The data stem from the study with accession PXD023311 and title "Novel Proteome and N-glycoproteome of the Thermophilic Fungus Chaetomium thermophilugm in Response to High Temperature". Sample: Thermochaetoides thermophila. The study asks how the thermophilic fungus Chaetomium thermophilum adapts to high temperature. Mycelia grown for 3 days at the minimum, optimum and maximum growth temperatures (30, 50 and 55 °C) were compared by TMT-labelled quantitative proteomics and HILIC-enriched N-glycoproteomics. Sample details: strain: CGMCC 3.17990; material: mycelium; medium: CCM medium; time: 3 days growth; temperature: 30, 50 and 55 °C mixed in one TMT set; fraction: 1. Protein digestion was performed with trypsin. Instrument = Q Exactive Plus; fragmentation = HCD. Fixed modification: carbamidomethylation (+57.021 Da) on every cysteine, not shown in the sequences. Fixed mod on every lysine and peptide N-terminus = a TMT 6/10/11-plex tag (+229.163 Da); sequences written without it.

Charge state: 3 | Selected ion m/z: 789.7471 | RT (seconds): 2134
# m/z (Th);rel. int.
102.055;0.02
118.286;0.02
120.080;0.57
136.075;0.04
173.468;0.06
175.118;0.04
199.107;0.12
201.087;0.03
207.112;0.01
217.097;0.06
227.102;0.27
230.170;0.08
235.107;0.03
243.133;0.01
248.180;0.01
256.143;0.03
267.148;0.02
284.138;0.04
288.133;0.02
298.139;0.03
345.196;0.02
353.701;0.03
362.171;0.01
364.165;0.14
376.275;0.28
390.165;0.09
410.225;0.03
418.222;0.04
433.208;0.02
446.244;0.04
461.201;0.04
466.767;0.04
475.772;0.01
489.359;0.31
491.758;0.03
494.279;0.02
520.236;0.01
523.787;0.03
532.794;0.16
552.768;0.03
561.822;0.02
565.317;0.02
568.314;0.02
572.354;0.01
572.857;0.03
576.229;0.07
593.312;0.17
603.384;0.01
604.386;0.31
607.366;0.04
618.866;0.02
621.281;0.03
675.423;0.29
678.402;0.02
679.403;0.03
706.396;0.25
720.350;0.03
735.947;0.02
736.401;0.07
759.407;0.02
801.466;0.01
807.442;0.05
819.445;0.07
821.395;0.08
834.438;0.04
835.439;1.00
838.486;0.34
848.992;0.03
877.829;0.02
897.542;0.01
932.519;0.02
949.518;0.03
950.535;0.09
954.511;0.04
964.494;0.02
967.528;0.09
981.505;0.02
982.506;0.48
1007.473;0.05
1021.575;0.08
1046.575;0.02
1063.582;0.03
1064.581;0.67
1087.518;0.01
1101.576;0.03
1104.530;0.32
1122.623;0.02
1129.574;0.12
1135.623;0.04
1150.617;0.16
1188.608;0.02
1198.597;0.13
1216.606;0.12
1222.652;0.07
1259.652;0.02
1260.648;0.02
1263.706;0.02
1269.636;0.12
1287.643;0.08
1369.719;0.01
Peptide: TYLETLAEIPWTVTTEDR 90%
Monoisotopic mass: 2366.2208 Da; Intensity explained: 15%; Cleavages seen: 13 of 17; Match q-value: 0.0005; Protein match: Lon protease homolog 2, peroxisomal (CTHT_0033370, G0S5R7); Organism: Chaetomium thermophilum; Measured neutral mass: 2366.219 Da; Stretches of unproven order: T1-Y2, T5-L6, T15-D17
Assignments:
175.118 y1 +R
520.236 y4 +TED
621.281 y5 +T
720.350 y6 +V
821.395 y7 +T
1007.473 y8 +W
1104.530 y9 +P
552.768 y9++
494.279 b2 +TY
607.366 b3 +L
736.401 b4 +E
950.535 b6 +TL
1021.575 b7 +A
1150.617 b8 +E
1263.706 b9 +I
819.445 b5-H2O
932.519 b6-H2O
1122.623 a8
102.055 Imm-E
136.075 Imm-Y
230.170 whole tag